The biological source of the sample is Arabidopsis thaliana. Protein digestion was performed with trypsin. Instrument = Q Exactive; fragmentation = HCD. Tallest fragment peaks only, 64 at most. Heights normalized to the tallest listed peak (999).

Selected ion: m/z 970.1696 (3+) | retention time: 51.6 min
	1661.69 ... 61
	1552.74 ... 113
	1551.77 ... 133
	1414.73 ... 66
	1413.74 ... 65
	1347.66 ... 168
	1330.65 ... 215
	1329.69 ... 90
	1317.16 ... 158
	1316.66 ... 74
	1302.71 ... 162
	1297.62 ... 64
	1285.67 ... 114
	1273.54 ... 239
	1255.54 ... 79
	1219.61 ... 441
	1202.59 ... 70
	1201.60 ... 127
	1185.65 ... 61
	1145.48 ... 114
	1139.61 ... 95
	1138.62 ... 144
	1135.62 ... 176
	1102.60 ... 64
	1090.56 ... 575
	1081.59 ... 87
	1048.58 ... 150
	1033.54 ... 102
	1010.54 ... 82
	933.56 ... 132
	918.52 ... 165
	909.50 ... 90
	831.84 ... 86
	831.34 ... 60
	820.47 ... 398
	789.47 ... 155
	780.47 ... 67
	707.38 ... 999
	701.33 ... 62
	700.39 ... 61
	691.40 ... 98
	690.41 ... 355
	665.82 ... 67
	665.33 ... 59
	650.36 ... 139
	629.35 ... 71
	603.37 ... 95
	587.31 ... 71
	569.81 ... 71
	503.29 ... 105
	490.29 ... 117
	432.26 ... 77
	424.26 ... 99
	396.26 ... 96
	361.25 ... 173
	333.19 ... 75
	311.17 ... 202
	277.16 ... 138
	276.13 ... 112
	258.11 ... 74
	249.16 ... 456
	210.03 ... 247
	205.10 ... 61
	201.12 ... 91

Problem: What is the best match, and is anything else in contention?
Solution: YLPVNIKDIETAGFQEGDEVSLETLK (very strong, 99%)

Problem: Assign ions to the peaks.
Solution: 201.12 int(SL); 205.10 int(GF); 249.16 a2; 258.11 int(QE); 276.13 int(FQ); 277.16 b2; 311.17 int(PVN); 361.25 y3; 424.26 int(LPVN); 490.29 y4; 587.31 b5; 603.37 y5; 665.33 y12-H2O++; 665.82 y12-NH3++; 690.41 y6; 700.39 b6; 789.47 y7; 918.52 y8; 1033.54 y9; 1090.56 y10; 1185.65 b10; 1201.60 y11-H2O; 1202.59 y11-NH3; 1219.61 y11; 1316.66 y24++; 1317.16 y24++ iso1; 1330.65 y12-NH3; 1347.66 y12; 1414.73 b13; 1551.77 y14

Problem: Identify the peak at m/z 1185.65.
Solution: The peak at m/z 1185.65 belongs to b10, i.e. the first 10 residues (YLPVNIKDIE), charge 1+.

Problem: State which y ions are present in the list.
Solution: y3, y4, y5, y6, y7, y8, y9, y10, y11, y12, y14 and y24.

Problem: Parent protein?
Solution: Large ribosomal subunit protein uL15c (RPL15, P25873), residues 158 to 183.

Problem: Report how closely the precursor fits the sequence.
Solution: theoretical_mz=970.1657; error=+4.0 ppm.